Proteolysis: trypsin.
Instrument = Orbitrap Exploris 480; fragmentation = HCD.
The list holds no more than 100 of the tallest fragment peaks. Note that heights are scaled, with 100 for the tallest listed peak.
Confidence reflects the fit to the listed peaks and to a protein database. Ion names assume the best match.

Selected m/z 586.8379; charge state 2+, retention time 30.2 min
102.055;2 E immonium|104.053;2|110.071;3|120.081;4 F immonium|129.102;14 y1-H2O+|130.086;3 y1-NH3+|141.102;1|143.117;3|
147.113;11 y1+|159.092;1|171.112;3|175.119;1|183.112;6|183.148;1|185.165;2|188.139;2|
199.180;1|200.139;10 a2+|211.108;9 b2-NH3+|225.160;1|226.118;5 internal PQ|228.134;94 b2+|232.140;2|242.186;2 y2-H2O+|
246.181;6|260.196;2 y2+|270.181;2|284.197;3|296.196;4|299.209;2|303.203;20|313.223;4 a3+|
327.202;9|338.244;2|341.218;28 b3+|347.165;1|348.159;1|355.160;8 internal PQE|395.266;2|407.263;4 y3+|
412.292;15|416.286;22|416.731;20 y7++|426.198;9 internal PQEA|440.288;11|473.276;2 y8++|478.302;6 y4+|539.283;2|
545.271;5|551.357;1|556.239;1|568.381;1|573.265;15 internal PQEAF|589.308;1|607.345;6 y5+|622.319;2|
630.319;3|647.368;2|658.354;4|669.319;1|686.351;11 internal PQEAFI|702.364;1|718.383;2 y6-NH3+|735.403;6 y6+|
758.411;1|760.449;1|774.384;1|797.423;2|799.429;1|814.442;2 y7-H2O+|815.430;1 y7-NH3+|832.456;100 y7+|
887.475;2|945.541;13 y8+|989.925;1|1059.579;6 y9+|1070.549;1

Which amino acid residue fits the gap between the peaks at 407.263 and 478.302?
Delta = 71.039; match: alanine (A) (residue mass 71.037).

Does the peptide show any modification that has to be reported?
Modifications to report: none.

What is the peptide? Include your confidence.
INIPQEAFIK (confidence 0.99)

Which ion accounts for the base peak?
At m/z 832.456: y7+, corresponding to the last 7 residues (PQEAFIK), charge 1+.

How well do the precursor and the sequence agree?
From the calculated m/z, 586.8373, an error of +1.0 ppm follows.

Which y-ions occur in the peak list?
y1, y2, y3, y4, y5, y6, y7, y8 and y9.